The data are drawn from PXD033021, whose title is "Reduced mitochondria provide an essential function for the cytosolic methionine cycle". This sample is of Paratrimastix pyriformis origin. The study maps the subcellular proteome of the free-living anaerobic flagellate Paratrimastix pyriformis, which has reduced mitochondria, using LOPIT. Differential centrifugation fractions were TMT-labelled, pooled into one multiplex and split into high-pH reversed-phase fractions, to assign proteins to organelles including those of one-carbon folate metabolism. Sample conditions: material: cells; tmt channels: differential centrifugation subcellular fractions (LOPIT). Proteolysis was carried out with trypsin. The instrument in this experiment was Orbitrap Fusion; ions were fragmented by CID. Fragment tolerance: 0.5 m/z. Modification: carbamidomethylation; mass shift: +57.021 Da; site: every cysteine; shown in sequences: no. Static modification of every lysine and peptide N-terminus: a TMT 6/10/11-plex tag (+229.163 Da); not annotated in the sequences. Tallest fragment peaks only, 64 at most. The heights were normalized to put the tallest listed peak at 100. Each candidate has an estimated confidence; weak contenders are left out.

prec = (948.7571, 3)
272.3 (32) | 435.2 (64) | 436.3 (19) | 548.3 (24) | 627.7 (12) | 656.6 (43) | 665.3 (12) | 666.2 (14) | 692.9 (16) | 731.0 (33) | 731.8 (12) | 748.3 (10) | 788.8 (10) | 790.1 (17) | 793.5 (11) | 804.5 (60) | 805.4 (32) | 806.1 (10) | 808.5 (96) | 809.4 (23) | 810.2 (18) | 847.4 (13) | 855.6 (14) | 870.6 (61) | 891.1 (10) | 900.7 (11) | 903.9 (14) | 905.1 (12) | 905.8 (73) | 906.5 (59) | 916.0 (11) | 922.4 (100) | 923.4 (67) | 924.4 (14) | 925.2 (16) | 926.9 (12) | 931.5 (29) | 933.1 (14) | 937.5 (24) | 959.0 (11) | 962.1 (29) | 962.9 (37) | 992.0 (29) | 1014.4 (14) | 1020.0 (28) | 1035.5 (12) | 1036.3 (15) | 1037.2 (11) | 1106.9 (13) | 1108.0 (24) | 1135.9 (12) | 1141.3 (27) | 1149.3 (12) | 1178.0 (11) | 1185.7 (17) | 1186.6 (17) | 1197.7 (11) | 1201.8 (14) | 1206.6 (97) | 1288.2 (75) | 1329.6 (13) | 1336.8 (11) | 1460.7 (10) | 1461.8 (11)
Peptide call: ICDM(ox)CEMSGMFMALNPYLYPR
Probability correct: 55%
Also possible: ICDMCEM(ox)SGMFMALNPYLYPR (45%)
The peaks do not settle the modification site.
From protein: phosphoenolpyruvate carboxykinase (GTP) (PAPYR_1883, A0ABQ8UUK3)
Protein positions: 77-97
Organism: Paratrimastix pyriformis
Precursor neutral mass: 2843.249 Da
Fragment assignments (best match): {"272.3": "y2+", "435.2": "y3+", "436.3": "y3+ iso1", "548.3": "y4+", "692.9": "y11++", "731.0": "b10++", "804.5": "b11++", "808.5": "y6+", "809.4": "y6+ iso1", "905.8": "b13++", "922.4": "y7+", "923.4": "y7+ iso1", "962.1": "b14++", "1035.5": "y8+", "1149.3": "b17++", "1329.6": "b9+", "1460.7": "b10+", "1461.8": "b10+ iso1"}